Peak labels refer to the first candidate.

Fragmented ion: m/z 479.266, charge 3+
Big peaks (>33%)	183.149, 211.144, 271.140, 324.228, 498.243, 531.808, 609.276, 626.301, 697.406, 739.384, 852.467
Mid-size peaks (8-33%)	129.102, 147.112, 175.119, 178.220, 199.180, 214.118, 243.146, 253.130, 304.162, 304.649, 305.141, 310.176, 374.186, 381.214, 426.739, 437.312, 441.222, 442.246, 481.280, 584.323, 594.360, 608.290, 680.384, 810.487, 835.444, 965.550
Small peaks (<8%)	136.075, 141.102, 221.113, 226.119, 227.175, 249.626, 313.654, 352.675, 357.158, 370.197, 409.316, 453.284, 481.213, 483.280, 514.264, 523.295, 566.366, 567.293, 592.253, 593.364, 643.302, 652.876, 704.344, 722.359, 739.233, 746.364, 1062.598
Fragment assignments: 175.119 y1, 304.162 y2, 441.222 y3, 221.113 y3^2, 498.243 y4, 249.626 y4^2, 626.301 y5, 313.654 y5^2, 739.384 y6, 370.197 y6^2, 852.467 y7, 426.739 y7^2, 965.550 y8, 483.280 y8^2, 1062.598 y9, 531.808 y9^2, 652.876 y10^2, 374.186 b2, 584.323 b4, 697.406 b5, 810.487 b6, 481.213 y4-NH3, 608.290 y5-H2O, 609.276 y5-NH3, 304.649 y5-H2O^2, 305.141 y5-NH3^2, 722.359 y6-NH3, 835.444 y7-NH3, 523.295 y9-NH3^2, 357.158 b2-NH3, 567.293 b4-NH3, 680.384 b5-NH3, 183.149 int(PI-CO), 199.180 int(IL-CO), 211.144 int(PI), 227.175 int(IL), 324.228 int(PIL), 437.312 int(PILL), 453.284 int(K[GG]PI), 566.366 int(K[GG]PIL)
Rank 1: MK[GG]PILLQGHER [99%]
Elemental formula: C62H106N20O17S
Explained intensity: 79%
Bonds covered: 10 of 10
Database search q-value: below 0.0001
Neutral mass: 1434.776 Da
Order not fixed by the main ion series: none

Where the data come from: The sample material stems from Homo sapiens. Sample details: strain: HEK293T; material: cells; genotype: mysterin RZ finger mutant (H4509A) overexpression; extract: K-ε-GG ubiquitin remnant peptide enrichment. The proteins were cleaved with trypsin. Mass spectrometer Orbitrap Fusion Lumos, fragmentation HCD.